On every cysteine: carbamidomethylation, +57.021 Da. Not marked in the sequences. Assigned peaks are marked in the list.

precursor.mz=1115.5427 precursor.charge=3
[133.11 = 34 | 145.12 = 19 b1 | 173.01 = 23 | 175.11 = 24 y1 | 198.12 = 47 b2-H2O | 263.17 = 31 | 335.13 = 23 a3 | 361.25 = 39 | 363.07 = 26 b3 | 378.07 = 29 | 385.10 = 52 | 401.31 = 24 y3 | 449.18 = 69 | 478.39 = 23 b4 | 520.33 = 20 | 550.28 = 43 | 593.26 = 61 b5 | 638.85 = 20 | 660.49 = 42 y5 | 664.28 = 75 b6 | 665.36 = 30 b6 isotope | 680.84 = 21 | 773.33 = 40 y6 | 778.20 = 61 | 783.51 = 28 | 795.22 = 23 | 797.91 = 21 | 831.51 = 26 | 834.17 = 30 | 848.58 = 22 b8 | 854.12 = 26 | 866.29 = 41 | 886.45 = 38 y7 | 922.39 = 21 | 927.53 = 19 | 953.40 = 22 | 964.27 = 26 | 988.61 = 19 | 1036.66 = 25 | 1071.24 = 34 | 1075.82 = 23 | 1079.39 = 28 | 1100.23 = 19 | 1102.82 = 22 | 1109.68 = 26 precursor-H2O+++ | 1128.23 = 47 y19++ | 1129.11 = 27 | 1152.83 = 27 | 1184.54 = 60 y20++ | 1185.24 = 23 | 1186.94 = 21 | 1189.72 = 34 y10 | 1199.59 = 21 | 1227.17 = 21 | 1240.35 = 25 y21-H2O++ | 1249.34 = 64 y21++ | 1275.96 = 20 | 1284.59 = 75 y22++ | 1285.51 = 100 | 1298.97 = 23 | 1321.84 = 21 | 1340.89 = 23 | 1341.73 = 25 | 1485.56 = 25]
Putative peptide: (carb)-TAFDDAIAELDTLNEDSYKDSTLIMQLLR (prob. 90%)
Elemental formula: C144H230N36O53S
Calculated mass: 3343.6130 Da
Matched intensity: 39%
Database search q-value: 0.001
Order not shown by the fragments: A2-F3, D11-K19, D20-T22, M25-Q26

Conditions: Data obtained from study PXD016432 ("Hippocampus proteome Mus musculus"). The sample was sourced from Mus musculus. Digestion protease: trypsin. Fragmentation: HCD; instrument: Orbitrap Fusion ETD. Fragment masses are of low resolution, good to about 0.5 m/z.